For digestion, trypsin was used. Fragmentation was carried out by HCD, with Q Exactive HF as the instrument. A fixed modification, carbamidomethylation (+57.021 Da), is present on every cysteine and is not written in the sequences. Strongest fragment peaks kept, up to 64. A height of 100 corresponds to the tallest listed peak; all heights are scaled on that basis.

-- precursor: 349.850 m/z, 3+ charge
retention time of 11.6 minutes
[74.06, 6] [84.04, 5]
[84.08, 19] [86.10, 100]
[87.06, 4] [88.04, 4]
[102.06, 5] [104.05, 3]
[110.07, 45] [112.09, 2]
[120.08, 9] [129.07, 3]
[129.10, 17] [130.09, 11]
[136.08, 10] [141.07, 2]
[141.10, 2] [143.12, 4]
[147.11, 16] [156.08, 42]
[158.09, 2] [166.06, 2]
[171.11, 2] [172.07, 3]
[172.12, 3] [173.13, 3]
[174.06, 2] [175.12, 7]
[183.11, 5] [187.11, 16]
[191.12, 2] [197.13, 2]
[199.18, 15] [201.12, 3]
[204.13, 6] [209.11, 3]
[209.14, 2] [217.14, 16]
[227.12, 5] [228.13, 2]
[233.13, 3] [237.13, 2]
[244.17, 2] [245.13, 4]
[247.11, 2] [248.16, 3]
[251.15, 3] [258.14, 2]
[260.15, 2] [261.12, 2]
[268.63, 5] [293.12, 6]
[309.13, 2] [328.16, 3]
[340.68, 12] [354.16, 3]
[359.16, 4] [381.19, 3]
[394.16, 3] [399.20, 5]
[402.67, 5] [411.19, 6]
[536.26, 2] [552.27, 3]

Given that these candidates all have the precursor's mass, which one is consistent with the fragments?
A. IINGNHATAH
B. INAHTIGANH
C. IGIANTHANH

A.

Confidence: 99%
Labelled peaks: 74.06: Imm-T; 86.10: Imm-L/I; 87.06: Imm-N; 110.07: Imm-H; 156.08: y1; 172.07: internal NG; 199.18: a2; 227.12: y2; 228.13: internal IN; 268.63: y5²⁺; 328.16: y3; 354.16: y7²⁺; 381.19: y4-H2O; 399.20: y4; 402.67: y8-NH3²⁺; 411.19: y8²⁺; 536.26: y5